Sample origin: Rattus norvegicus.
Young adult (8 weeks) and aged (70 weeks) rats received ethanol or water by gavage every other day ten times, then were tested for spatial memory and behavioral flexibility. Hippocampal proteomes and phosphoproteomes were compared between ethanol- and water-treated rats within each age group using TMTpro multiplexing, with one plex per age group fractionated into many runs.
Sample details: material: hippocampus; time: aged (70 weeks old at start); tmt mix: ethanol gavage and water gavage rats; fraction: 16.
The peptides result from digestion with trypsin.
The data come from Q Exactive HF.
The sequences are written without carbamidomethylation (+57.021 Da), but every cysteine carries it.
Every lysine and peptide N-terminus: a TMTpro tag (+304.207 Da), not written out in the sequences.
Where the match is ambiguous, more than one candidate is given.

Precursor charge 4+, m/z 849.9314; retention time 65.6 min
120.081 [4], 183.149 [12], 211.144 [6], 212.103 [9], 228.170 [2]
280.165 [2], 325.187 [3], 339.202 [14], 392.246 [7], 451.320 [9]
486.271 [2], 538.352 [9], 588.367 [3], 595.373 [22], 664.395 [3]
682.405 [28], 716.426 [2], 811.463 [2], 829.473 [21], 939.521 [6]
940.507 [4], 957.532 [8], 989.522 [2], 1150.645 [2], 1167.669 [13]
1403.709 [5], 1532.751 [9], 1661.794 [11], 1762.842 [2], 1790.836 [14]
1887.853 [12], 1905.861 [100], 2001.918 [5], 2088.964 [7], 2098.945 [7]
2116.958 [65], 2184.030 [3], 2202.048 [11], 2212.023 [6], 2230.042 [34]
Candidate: SPVQSADREEEEEDPNLPIQFSGSK
Estimated confidence: 0.99
Not ruled out: none in contention
PTMs: only the fixed ones
Monoisotopic mass: 3395.6978 Da
Error: -0.4 ppm
Precursor neutral mass: 3395.696 Da
Stretches of unproven order: P2-V3, S5-D7, R8-E10, P15-N16, P18-I19
Matched peaks:
120.081 [4] [imm(F)], 183.149 [12] [LP-CO internal], 211.144 [6] [LP internal], 212.103 [9] [PN internal], 228.170 [2] [n/a]
280.165 [2] [n/a], 325.187 [3] [PVQ internal], 339.202 [14] [PIQ internal], 392.246 [7] [b1+], 451.320 [9] [y1+]
486.271 [2] [PIQF internal], 538.352 [9] [y2+], 588.367 [3] [b3+], 595.373 [22] [y3+], 664.395 [3] [y4-H2O+]
682.405 [28] [y4+], 716.426 [2] [b4+], 811.463 [2] [y5-H2O+], 829.473 [21] [y5+], 939.521 [6] [y6-H2O+]
940.507 [4] [y6-NH3+], 957.532 [8] [y6+], 989.522 [2] [b7+], 1150.645 [2] [y8-NH3+], 1167.669 [13] [y8+]
1403.709 [5] [b10+], 1532.751 [9] [b11+], 1661.794 [11] [b12+], 1762.842 [2] [a13+], 1790.836 [14] [b13+]
1887.853 [12] [b14-H2O+], 1905.861 [100] [b14+], 2001.918 [5] [n/a], 2088.964 [7] [a16+], 2098.945 [7] [b16-H2O+]
2116.958 [65] [b16+], 2184.030 [3] [n/a], 2202.048 [11] [a17+], 2212.023 [6] [b17-H2O+], 2230.042 [34] [b17+]